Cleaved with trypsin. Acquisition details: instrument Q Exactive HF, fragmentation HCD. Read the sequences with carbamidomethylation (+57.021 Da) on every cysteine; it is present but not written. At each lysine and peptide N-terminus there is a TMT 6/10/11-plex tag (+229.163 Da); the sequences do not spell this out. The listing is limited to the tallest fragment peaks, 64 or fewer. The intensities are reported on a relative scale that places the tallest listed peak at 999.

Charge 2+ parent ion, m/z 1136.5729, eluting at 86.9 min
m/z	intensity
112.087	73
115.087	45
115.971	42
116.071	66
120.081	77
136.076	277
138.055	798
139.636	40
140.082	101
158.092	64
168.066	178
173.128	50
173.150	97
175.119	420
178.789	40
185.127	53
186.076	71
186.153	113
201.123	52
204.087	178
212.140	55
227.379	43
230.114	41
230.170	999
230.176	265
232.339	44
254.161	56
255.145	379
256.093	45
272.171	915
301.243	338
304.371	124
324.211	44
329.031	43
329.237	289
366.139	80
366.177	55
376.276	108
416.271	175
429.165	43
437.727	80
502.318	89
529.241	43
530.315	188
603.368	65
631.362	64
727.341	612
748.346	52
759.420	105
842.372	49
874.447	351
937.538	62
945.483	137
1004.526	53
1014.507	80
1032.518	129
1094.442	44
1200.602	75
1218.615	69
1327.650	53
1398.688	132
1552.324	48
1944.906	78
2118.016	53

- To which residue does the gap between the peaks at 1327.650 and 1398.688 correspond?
  The peaks are 71.038 apart, matching alanine (A) with residue mass 71.037.

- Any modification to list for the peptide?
  The answer is no.

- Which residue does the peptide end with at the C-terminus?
  R = arginine.

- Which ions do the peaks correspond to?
  112.09 -> immonium R-17, 136.08 -> immonium Y, 158.09 -> y1-17, 173.13 -> int(SI-28), 175.12 -> y1, 201.12 -> int(SI), 230.11 -> int(TQ), 230.17 -> intact tag, 254.16 -> y2-18, 255.15 -> y2-17, 272.17 -> y2, 301.24 -> a1, 329.24 -> b1, 416.27 -> b2, 502.32 -> a3, 530.32 -> b3, 603.37 -> a4, 631.36 -> b4, 727.34 -> y5, 759.42 -> b5, 842.37 -> y6, 874.45 -> b6, 945.48 -> b7, 1004.53 -> a8, 1014.51 -> b8-18, 1032.52 -> b8, 1200.60 -> b10-18, 1218.62 -> b10, 1327.65 -> y11, 1398.69 -> y12

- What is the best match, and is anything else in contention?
  VSNTQDASVSIVDYYEPR
Chance of being right: 0.99

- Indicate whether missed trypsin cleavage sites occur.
  Zero missed sites.

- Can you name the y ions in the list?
  y1, y2, y5, y6, y11 and y12.

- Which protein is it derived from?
  CD109 antigen (CD109, Q6YHK3), residues 1371 to 1388.